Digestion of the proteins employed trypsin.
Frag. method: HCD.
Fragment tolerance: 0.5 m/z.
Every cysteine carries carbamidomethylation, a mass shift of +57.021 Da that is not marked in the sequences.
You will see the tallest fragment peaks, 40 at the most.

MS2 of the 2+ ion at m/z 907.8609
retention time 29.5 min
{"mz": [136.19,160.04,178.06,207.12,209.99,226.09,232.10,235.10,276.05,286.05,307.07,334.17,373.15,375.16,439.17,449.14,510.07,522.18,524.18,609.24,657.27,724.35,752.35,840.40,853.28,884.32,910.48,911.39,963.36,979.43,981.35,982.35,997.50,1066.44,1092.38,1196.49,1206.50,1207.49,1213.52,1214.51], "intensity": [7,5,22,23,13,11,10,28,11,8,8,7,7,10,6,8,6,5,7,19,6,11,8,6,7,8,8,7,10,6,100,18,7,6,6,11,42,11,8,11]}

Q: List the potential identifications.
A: YAVDCPQPCDSSQCK (prob. 0.99)

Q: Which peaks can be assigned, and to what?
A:
- 307.07: y2
- 522.18: y4
- 724.35: y6
- 884.32: y7
- 981.35: y8
- 1206.50: y10
- 235.10: b2
- 334.17: b3
- 449.14: b4
- 963.36: y8-H2O
- 1092.38: y9-NH3
- 207.12: a2
- 609.24: b5 or y5
- 982.35: y8 13C
- 1207.49: y10 13C

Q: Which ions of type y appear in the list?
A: y2, y4, y6, y7, y8 and y10.